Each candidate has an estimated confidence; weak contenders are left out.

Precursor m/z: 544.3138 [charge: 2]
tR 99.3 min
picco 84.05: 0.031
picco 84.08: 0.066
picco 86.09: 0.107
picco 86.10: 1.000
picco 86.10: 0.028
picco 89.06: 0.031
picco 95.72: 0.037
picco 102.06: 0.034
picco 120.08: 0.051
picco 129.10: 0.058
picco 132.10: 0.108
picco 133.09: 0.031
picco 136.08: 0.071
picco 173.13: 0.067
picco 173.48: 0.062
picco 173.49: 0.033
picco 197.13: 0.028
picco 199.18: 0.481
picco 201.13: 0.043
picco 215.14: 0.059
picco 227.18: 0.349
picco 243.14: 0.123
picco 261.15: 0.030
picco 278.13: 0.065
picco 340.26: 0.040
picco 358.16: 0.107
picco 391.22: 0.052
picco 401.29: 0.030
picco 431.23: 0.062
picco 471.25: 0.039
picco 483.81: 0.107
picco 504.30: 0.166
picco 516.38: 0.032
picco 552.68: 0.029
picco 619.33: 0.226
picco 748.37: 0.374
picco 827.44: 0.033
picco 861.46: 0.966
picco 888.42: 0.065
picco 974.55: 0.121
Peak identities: 278.13 = y2 +RC, 391.22 = y3 +I, 504.30 = y4 +L, 619.33 = y5 +D, 748.37 = y6 +E, 861.46 = y7 +L, 431.23 = y7 2+, 974.55 = y8 +L, 227.18 = b2 +LL, 340.26 = b3 +L, 483.81 = b8 2+, 199.18 = a2, 215.14 = internal LE-CO, 243.14 = internal LE, 358.16 = internal LED, 471.25 = internal LLED, 84.05 = immonium E-H2O, 86.10 = immonium L/I, 102.06 = immonium E
Leading candidate: LLLEDLIRC
ID confidence: confident, 99%
PTMs: none; Bond coverage: 8 of 8; Taxon: Homo sapiens; Precursor neutral mass: 1086.613 Da

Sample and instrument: The sample is from Homo sapiens. The sample: run type: fraction series; strain: SK-N-MC expressing HLA-A*02:01; material: cells; health: Ewing sarcoma; treatment: interferon gamma; dose: 100 IU/mL; time: 24 h; extract: HLA class I peptides (bb7.2 immunoprecipitation); fraction: 4. Digestion: none; peptides measured without protease treatment. Acquisition: HCD on Orbitrap Fusion.